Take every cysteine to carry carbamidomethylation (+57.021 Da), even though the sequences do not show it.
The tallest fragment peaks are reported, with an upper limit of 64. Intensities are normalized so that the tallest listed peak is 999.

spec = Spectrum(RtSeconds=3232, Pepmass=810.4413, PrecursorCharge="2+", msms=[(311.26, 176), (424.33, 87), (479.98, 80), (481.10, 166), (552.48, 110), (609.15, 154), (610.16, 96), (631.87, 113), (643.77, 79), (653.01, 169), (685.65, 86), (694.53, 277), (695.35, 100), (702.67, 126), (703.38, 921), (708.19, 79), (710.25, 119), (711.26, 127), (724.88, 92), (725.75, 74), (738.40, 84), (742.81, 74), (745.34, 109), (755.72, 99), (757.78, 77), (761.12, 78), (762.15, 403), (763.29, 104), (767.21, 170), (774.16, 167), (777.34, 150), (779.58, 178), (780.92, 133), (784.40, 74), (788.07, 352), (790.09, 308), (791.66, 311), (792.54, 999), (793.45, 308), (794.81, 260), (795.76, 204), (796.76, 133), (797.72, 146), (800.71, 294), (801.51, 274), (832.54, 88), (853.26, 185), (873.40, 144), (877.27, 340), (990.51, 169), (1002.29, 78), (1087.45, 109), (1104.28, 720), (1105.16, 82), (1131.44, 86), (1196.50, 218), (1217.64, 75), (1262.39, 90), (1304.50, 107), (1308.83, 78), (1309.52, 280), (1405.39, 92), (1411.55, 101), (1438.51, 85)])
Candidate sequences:
  TITSLNLDSNHITGK[+6.0201] - 99%
Chemical formula: C62[13C]6H116N20O25 | Theoretical neutral mass: 1618.8622 Da | Matched intensity: 37% | Cleavages seen: 9 of 14 | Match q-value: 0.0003 | Organism: Mus musculus | Measured neutral mass: 1618.868 Da
Peak labels: 311.26 (y3); 424.33 (y4); 762.15 (y7); 877.27 (y8); 990.51 (y9); 1104.28 (y10); 1217.64 (y11); 609.15 (y11++); 1304.50 (y12); 653.01 (y12++); 1405.39 (y13); 703.38 (y13++); 1196.50 (b11); 1309.52 (b12); 745.34 (y7-NH3); 1087.45 (y10-NH3); 643.77 (y12-H2O++); 763.29 (y7 isotope); 1105.16 (y10 isotope)

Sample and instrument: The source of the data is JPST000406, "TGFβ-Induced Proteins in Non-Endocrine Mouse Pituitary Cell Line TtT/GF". The sample is from Mus musculus. Conditions of this sample: strain: TtT/GF; material: cultured cells; silac mix: vehicle (light) and SB431542 TGFβ receptor I inhibitor (heavy); fraction: fraction 14. Digestion enzyme: trypsin. MS/MS acquired on LTQ Orbitrap. MS2 resolution: low (0.5 m/z tolerance).